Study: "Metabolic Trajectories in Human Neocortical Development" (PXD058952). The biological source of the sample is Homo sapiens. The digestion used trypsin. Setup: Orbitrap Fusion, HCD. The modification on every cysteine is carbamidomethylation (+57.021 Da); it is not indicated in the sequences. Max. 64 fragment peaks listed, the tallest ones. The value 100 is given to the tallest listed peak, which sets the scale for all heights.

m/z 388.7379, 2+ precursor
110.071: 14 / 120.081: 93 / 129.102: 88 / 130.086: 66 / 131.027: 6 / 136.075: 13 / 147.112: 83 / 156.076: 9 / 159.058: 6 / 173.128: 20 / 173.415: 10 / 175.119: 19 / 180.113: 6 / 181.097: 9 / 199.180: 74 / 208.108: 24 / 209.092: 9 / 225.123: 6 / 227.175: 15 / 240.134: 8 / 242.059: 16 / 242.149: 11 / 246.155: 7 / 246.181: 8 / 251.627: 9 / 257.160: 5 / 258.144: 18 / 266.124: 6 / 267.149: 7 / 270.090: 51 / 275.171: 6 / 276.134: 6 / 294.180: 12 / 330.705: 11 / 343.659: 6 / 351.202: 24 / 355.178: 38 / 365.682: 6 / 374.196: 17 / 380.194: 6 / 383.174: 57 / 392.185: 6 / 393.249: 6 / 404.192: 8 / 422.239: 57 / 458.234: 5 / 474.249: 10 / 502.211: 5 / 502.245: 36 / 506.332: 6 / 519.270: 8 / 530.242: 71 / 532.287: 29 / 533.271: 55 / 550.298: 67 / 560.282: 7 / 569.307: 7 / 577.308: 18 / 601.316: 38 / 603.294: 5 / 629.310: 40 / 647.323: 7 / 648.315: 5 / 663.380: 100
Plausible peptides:
- ILQAGFK (99%)
Elemental formula: C37H61N9O9
Backbone bonds with an ion: 6 of 6
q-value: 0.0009
Protein match: Microtubule-associated protein RP/EB family member 1 (MAPRE1, Q15691)
Taxon: Homo sapiens
Neutral mass: 775.461 Da
Order not fixed by the main ion series: none
Fragment annotation: y6 = 663.380; imm(F) = 120.081; y1-H2O = 129.102; y1 = 147.112; a2 = 199.180; y5 = 550.298; y1-NH3 = 130.086; y4 = 422.239; y5-NH3 = 533.271; y3 = 351.202; b2 = 227.175; y2 = 294.180; int(LQ) = 242.149; int(QAGF) = 404.192; int(AGF) = 276.134